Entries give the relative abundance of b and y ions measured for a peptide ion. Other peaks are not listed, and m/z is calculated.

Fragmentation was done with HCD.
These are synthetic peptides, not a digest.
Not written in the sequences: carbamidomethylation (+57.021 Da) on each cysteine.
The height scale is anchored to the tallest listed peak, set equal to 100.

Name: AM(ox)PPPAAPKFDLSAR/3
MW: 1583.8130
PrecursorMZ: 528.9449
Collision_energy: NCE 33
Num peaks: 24
175.1190 8 y1
219.0798 15 b2
246.1561 1 y2
333.1881 5 y3
354.6874 1 y6 2+
418.7349 1 y7 2+
446.2722 14 y4
467.2613 8 y8 2+
502.7798 6 y9 2+
538.2984 3 y10 2+
561.2991 5 y5
570.2813 1 b11 2+
586.8248 45 y11 2+
635.3511 100 y12 2+
670.3394 2 b13 2+
683.8775 57 y13 2+
705.8579 2 b14 2+
708.3675 9 y6
836.4625 2 y7
933.5153 19 y8
1004.5524 4 y9
1075.5895 3 y10
1172.6422 22 y11
1269.6949 3 y12

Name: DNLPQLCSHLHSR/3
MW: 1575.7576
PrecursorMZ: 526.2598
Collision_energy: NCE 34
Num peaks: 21
175.1190 27 y1
230.0771 100 b2
256.6506 1 y4 2+
262.1510 11 y2
325.1801 2 y5 2+
343.1612 6 b3
368.6961 2 y6 2+
399.2099 17 y3
440.2140 1 b4
448.7114 8 y7 2+
505.2534 21 y8 2+
512.2939 10 y4
569.2827 14 y9 2+
617.8091 92 y10 2+
649.3528 8 y5
674.3511 6 y11 2+
731.3726 1 y12 2+
736.3849 11 y6
896.4155 11 y7
1009.4996 15 y8
1137.5582 2 y9

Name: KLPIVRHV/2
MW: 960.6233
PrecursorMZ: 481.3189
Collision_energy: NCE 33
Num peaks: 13
118.0863 5 y1
242.1863 10 b2
255.1452 3 y2
312.2030 1 y5 2+
339.2391 1 b3
360.7294 68 y6 2+
411.2463 3 y3
417.2714 3 y7 2+
422.7794 1 b7 2+
510.3147 16 y4
623.3987 9 y5
720.4515 100 y6
833.5356 7 y7

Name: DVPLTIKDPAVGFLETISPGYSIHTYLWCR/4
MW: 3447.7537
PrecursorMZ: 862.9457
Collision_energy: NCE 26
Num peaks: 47
175.1190 4 y1
215.1026 9 b2
312.1554 7 b3
335.1496 3 y2
425.2395 3 b4
490.2766 2 b9 2+
518.2451 7 y7 2+
518.2504 7 y12 3+
521.2289 5 y3
525.7951 2 b10 2+
526.2871 7 b5
547.2610 1 y13 3+
574.7871 1 y8 2+
575.3293 4 b11 2+
603.8401 13 b12 2+
634.3130 5 y4
639.3712 3 b6
677.3743 17 b13 2+
699.8348 3 y10 2+
728.3455 8 y11 2+
733.9163 13 b14 2+
748.3700 3 y18 3+
776.8719 77 y12 2+
798.4376 5 b15 2+
820.3879 100 y13 2+
848.9614 4 b16 2+
851.1196 2 b24 3+
876.9299 28 y14 2+
882.4931 6 b8
898.4240 8 y6
927.4538 36 y15 2+
991.9751 38 y16 2+
1035.4829 9 y7
1046.5425 2 y27 3+
1048.5171 12 y17 2+
1050.5830 8 b10
1078.8934 2 y28 3+
1122.0514 2 y18 2+
1148.5670 3 y8
1149.6514 9 b11
1206.6729 11 b12
1235.5990 4 y9
1235.6149 4 y21 2+
1353.7413 7 b13
1466.8253 1 b14
1552.7366 5 y12
1639.7686 2 y13

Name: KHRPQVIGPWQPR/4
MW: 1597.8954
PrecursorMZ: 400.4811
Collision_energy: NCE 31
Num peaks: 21
136.5895 6 y2 2+
175.1190 53 y1
266.1612 1 b2
272.1717 73 y2
324.1904 5 b5 2+
342.1848 2 y5 2+
373.7246 9 b6 2+
400.2303 100 y3
400.5647 4 b10 3+
422.2623 3 b3
430.2667 5 b7 2+
458.7774 77 b8 2+
507.3038 20 b9 2+
586.3096 14 y4
600.3434 8 b10 2+
647.3736 2 b5
683.3624 1 y5
740.3839 1 y6
746.4420 3 b6
859.5261 4 b7
916.5475 6 b8

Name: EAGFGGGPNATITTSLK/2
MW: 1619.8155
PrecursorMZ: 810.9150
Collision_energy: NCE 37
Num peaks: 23
147.1128 29 y1
201.0870 27 b2
258.1085 48 b3
260.1969 24 y2
347.2289 41 y3
405.1768 2 b4
448.2766 40 y4
519.2198 5 b6
523.2980 12 y10 2+
549.3243 100 y5
551.8088 1 y11 2+
580.3195 5 y12 2+
662.4083 38 y6
682.3644 1 y14 2+
763.4560 59 y7
834.4931 33 y8
948.5360 17 y9
1045.5887 31 y10
1102.6102 17 y11
1159.6317 19 y12
1216.6532 36 y13
1363.7216 1 y14
1420.7430 2 y15

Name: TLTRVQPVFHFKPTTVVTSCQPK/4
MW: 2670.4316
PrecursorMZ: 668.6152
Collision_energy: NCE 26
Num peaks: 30
147.1128 5 y1
215.1390 10 b2
244.1656 10 y2
350.2110 5 b6 2+
360.6709 12 y6 2+
398.7374 6 b7 2+
410.2051 9 y7 2+
448.2716 4 b8 2+
532.2548 13 y4
618.3526 20 b16 3+
619.2868 35 y5
651.3754 13 b17 3+
663.8695 5 b11 2+
685.0580 8 b18 3+
699.4148 11 b6
714.0686 4 b19 3+
720.3345 100 y6
727.9170 7 b12 2+
815.4245 12 y14 2+
819.4029 56 y7
819.7739 6 y21 3+
826.9672 10 b14 2+
877.4910 11 b15 2+
888.9587 14 y15 2+
895.5359 7 b8
918.4713 40 y8
927.0253 29 b16 2+
938.4929 5 y16 2+
976.5594 11 b17 2+
1042.6044 4 b9

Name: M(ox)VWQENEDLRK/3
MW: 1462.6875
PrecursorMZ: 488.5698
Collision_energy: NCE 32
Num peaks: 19
147.1128 42 y1
208.6526 18 y3 2+
247.1111 32 b2
266.1661 10 y4 2+
303.2139 20 y2
330.6874 8 y5 2+
387.7089 23 y6 2+
416.2980 100 y3
433.1904 26 b3
452.2302 15 y7 2+
516.2595 29 y8 2+
531.3250 68 y4
561.2490 10 b4
609.2991 70 y9 2+
658.8333 14 y10 2+
660.3675 52 y5
774.4105 47 y6
903.4531 72 y7
1031.5116 23 y8

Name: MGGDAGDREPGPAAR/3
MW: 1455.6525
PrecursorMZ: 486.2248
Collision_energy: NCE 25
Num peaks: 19
175.1190 1 y1
189.0692 5 b2
207.6266 1 y4 2+
246.0907 1 b3
284.6637 2 y6 2+
361.1176 3 b4
414.2459 1 y4
427.2356 2 y8 2+
432.1548 1 b5
445.1771 1 b9 2+
471.2674 1 y5
484.7491 1 y9 2+
513.2598 10 y10 2+
548.7783 15 y11 2+
568.3202 3 y6
606.2918 5 y12 2+
634.8026 26 y13 2+
663.3133 100 y14 2+
889.3469 1 b9

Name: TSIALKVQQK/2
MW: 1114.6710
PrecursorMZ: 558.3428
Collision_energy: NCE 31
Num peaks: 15
147.1128 65 y1
189.0870 45 b2
275.1714 11 y2
302.1711 26 b3
373.2082 35 b4
403.2299 25 y3
407.7609 32 y7 2+
464.3029 78 y8 2+
486.2922 15 b5
502.2984 52 y4
507.8189 40 y9 2+
630.3933 54 y5
743.4774 58 y6
814.5145 100 y7
927.5986 25 y8

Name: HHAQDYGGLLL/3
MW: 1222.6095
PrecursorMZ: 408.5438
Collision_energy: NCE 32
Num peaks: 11
132.1019 100 y1
245.1860 11 y2
275.1251 18 b2
376.6592 9 b6 2+
405.1699 20 b7 2+
433.6806 10 b8 2+
474.2208 7 b4
589.2477 23 b5
752.3110 8 b6
866.3540 85 b8
979.4380 17 b9

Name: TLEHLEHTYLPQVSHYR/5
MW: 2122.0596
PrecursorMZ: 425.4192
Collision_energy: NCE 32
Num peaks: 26
175.1190 39 y1
215.1390 37 b2
238.1242 24 y3 2+
281.6403 23 y4 2+
296.1559 16 y7 3+
321.1628 7 b8 3+
331.1745 8 y5 2+
338.1823 38 y2
362.1872 11 b6 2+
395.2037 9 y6 2+
413.2119 2 b10 3+
430.7167 30 b7 2+
443.7301 89 y7 2+
475.2412 44 y3
481.2405 38 b4
500.2722 6 y8 2+
562.2732 100 y4
562.7722 8 b9 2+
594.3246 5 b5
619.3142 5 b10 2+
661.3416 85 y5
723.3672 9 b6
789.4002 39 y6
860.4261 8 b7
886.4530 32 y7
999.5370 2 y8

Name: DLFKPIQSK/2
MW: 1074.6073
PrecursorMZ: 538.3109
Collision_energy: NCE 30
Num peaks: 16
147.1128 28 y1
229.1183 34 b2
234.1448 21 y2
350.7213 3 y6 2+
362.2034 8 y3
376.1867 8 b3
424.2554 19 y7 2+
475.2875 3 y4
480.7975 17 y8 2+
572.3402 100 y5
601.3344 3 b5
700.4352 30 y6
714.4185 7 b6
842.4771 6 b7
847.5036 29 y7
929.5091 2 b8